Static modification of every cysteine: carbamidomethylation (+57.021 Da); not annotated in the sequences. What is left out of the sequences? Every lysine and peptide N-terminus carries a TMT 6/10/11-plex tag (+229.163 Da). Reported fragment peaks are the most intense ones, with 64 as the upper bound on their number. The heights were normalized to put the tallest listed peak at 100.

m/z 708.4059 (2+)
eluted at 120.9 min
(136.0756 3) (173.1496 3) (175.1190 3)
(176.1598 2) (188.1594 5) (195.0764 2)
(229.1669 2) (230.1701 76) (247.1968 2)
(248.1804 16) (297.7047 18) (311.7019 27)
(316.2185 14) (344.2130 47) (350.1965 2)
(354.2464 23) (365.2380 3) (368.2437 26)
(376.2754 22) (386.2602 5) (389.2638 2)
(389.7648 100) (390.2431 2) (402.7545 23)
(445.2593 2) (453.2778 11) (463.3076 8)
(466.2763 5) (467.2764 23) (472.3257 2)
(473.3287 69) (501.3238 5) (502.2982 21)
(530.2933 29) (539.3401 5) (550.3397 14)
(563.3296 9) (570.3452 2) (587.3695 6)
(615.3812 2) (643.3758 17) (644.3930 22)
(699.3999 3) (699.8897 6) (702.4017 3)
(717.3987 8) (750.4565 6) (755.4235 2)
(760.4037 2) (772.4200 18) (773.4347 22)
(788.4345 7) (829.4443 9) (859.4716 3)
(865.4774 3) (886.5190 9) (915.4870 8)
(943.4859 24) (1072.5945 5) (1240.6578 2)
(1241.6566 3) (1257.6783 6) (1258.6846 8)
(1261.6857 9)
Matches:
1. NWIEGNPK [0.99]
Mods: only the fixed ones | Elemental formula: C59[13C]8H104N14[15N]2O17 | Theoretical neutral mass: 1414.7974 Da | Error: -0.1 ppm | Share of listed intensity explained: 51% | Cleavages seen: 7 of 7 | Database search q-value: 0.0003 | Source protein: Antiviral innate immune response receptor RIG-I (RIGI, O95786) | Precursor neutral mass: 1414.797 Da | Order taken from the database: none
Matched peaks:
- y1+, 376.2754
- y2+, 473.3287
- y3+, 587.3695
- y4+, 644.3930
- y5+, 773.4347
- y6+, 886.5190
- y7+, 1072.5945
- b1+, 344.2130
- b2+, 530.2933
- b3+, 643.3758
- b4+, 772.4200
- b5+, 829.4443
- b6+, 943.4859
- y3-NH3+, 570.3452
- y5-H2O+, 755.4235
- a1+, 316.2185
- a2+, 502.2982
- a3+, 615.3812
- a6+, 915.4870
- precursor-H2O++, 699.3999
- precursor-NH3++, 699.8897
- whole tag, 230.1701

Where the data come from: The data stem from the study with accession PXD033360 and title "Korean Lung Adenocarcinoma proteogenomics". The material is from Homo sapiens. Conditions of this sample: material: lung tissue; clinical group: never-smoker lung adenocarcinoma without EGFR or ALK alteration; extract: tryptic peptides, high-pH reversed-phase fraction, global proteome; fraction: 5. Cleaved with trypsin. Fragmentation: HCD; instrument: Q Exactive.